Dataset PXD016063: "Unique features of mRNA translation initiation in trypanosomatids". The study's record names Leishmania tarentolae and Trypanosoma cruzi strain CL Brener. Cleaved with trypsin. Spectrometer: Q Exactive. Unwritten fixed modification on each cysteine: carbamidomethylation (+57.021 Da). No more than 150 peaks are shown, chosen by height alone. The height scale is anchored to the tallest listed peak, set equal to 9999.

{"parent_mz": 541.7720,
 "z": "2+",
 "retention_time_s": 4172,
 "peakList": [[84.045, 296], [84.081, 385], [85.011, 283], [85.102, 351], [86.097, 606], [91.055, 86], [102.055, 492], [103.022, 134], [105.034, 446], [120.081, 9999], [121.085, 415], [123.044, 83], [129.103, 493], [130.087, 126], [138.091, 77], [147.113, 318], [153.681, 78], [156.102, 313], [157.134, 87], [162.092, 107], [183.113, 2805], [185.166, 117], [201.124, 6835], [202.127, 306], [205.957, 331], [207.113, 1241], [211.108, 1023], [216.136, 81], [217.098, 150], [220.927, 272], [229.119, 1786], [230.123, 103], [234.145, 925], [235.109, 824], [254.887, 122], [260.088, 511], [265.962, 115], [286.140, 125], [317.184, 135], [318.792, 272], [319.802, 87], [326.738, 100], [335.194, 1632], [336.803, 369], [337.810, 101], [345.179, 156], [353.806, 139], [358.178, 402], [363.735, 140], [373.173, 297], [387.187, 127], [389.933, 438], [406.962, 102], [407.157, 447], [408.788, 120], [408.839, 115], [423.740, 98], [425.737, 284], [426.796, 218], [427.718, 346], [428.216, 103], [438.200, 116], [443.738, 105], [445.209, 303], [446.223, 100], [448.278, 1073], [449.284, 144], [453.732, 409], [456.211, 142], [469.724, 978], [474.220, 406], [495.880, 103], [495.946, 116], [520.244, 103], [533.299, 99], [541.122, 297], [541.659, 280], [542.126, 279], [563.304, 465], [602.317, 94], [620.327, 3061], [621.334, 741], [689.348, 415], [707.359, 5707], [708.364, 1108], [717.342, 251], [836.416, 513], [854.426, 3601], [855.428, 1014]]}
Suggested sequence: EVFSGDLTSK (confidence 99%)
Modified residues: none | Molecular formula: C47H75N11O18 | Share of listed intensity explained: 80% | Bonds covered: 8 of 9 | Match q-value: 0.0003
Peak assignments:
- y1, 147.113
- y2, 234.145
- y3, 335.194
- y4, 448.278
- y5, 563.304
- y6, 620.327
- y7, 707.359
- y8, 854.426
- y8^2, 427.718
- b2, 229.119
- b5, 520.244
- y1-H2O, 129.103
- y1-NH3, 130.087
- y2-H2O, 216.136
- y3-H2O, 317.184
- y6-H2O, 602.317
- y7-H2O, 689.348
- y7-H2O^2, 345.179
- y8-H2O, 836.416
- b2-H2O, 211.108
- b3-H2O, 358.178
- b4-H2O, 445.209
- a1, 102.055
- a2, 201.124
- int FS-CO, 207.113
- int FS-H2O, 217.098
- int FS, 235.109
- int SGD, 260.088
- int GDL, 286.140
- int SGDL, 373.173
- int GDLT, 387.187
- int FSGD, 407.157
- imm. E-H2O, 84.045
- imm. K-NH3, 84.081
- imm. L/I, 86.097
- imm. F, 120.081
- imm. F M+1, 121.085
- a2 M+1, 202.127
- b2 M+1, 230.123
- y8^2 M+1, 428.216
- y4 M+1, 449.284
- y6 M+1, 621.334
- y7 M+1, 708.364
- y8 M+1, 855.428